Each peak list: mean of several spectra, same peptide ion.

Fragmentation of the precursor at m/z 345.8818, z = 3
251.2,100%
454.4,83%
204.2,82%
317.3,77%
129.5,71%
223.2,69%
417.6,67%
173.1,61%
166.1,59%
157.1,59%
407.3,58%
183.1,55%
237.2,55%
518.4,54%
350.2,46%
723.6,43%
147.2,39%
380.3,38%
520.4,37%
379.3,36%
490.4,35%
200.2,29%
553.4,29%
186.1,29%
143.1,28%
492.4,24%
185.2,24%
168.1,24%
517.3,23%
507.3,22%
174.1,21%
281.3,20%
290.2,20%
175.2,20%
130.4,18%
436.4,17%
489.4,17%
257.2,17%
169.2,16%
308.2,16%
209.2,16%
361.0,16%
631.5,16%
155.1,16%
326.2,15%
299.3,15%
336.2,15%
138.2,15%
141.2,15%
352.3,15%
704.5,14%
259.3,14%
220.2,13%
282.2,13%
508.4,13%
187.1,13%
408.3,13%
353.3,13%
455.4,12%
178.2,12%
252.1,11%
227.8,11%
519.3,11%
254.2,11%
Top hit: IAQGLVHLGK (99%)
Mods: none
Chemical formula: C47H82N14O12
Fragment annotation: 147.2 y1, 204.2 y2, 317.3 y3, 454.4 y4, 553.4 y5, 223.2 y6+++, 723.6 y7, 185.2 b2, 299.3 y3-H2O, 352.3 b4-H2O, 436.4 y4-H2O or b9-H2O++, 455.4 y4 isotope

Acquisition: The sample derives from Zea mays. Acquired with HCD fragmentation. Low-resolution MS/MS; allow 0.5 m/z on fragment masses.